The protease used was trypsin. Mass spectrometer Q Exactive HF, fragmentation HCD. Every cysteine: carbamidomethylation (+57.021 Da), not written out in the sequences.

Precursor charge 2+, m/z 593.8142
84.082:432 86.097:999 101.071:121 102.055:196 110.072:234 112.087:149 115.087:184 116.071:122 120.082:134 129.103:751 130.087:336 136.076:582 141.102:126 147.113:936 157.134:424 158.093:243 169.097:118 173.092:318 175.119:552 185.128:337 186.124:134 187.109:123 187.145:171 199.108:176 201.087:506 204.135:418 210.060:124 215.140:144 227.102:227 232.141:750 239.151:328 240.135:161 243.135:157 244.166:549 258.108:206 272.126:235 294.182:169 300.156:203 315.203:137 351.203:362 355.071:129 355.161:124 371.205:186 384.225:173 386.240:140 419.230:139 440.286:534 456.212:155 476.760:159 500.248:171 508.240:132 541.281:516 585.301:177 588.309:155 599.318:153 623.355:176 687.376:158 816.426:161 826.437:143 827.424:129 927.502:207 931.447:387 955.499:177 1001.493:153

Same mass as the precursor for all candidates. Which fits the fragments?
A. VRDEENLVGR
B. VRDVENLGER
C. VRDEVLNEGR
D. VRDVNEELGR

Answer: C, VRDEVLNEGR.

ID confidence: 99%
Assignments: 86.10 is immonium L/I | 102.06 is immonium E | 112.09 is immonium R-NH3 | 158.09 is y1-NH3 | 175.12 is y1 | 232.14 is y2 | 239.15 is b2-NH3 | 300.16 is b5++ | 371.21 is b3 | 500.25 is b4 | 585.30 is parent-NH3++ | 588.31 is y5 | 599.32 is b5 | 687.38 is y6 | 816.43 is y7 | 826.44 is b7 | 931.45 is y8 | 955.50 is b8